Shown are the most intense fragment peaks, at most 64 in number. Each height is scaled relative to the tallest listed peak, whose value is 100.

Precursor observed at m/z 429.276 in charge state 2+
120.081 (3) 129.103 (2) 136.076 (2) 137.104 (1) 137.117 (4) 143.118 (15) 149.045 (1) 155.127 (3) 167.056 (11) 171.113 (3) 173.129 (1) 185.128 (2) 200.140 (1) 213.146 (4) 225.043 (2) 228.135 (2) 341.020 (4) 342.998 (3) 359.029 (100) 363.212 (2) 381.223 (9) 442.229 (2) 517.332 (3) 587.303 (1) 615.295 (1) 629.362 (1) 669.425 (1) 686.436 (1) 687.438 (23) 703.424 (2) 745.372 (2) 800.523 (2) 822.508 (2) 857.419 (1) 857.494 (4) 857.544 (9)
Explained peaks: 155.127 [y1], 381.223 [y3], 517.332 [y4], 687.438 [y6], 800.523 [y7], 171.113 [b2], 228.135 [b3], 703.424 [b7], 137.117 [y1-H2O], 363.212 [y3-H2O], 669.425 [y6-H2O], 143.118 [a2], 200.140 [a3], 857.544 [precursor]
Putative peptide: GLGLK[Label:13C(6)15N(2)]PEK[Label:13C(6)15N(2)]
Match probability: 99%
Formula: C26[13C]12H68N6[15N]4O11; Monoisotopic mass: 856.5353 Da; Cleavages seen: 6 of 7; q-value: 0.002; Taxon: Homo sapiens; Measured neutral mass: 856.537 Da; Order not fixed by the main ion series: P6-E7

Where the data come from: The sample material stems from Homo sapiens. The sample: strain: Jurkat T cells with heavy-labelled Raji B cells; material: PD-1-OST affinity-purified complexes from cell lysate; extract: Strep-Tactin affinity purification. Proteins were proteolysed with trypsin. Acquisition instrument: Orbitrap Fusion Lumos. The software merged each recognised isotope cluster into one peak at charge 1.